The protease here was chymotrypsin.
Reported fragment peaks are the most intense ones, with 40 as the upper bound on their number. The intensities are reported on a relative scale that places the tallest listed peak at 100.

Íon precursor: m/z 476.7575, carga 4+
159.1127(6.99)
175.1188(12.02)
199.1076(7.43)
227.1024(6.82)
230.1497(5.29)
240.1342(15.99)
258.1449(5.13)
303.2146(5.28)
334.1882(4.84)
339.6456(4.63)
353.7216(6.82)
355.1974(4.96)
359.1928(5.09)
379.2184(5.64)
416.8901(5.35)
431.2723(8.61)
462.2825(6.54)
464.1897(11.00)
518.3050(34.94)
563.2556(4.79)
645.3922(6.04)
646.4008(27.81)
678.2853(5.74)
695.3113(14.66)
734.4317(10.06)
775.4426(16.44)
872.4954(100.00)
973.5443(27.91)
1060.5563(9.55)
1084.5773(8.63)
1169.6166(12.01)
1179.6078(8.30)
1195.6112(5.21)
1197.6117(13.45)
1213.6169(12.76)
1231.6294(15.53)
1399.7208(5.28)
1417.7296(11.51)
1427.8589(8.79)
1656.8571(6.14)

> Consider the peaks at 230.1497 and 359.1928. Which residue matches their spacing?
A difference of 129.0431 is observed; it matches glutamate (E), residue mass 129.0426.

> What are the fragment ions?
mz,ion
175.1188,y_1 +R
303.2146,y_2 +K
431.2723,y_3 +Q
518.3050,y_4 +S
646.4008,y_5 +K
775.4426,y_6 +E
872.4954,y_7 +P
973.5443,y_8 +T
1231.6294,y_10 +EE
1417.7296,y_12 +SV
230.1497,b_2 +TK
359.1928,b_3 +E
379.2184,y_6-H2O(2+)
1084.5773,y_9-H2O
1213.6169,y_10-H2O
1399.7208,y_12-H2O
1656.8571,y_14-H2O
199.1076,TP internal
227.1024,PE internal
240.1342,KE-H2O internal
258.1449,KE internal
355.1974,PEK internal

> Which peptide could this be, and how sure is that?
TKEKSVEETPEKSQKR
Estimated probability: 99%

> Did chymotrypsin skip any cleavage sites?
None were missed.

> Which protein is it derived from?
KH domain-containing protein akap-1 (akap-1, Q09285), residues 442 to 457.

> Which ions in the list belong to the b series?
b2 and b3.

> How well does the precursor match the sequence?
Calculation gives m/z 476.7575, hence an error of -0.1 ppm.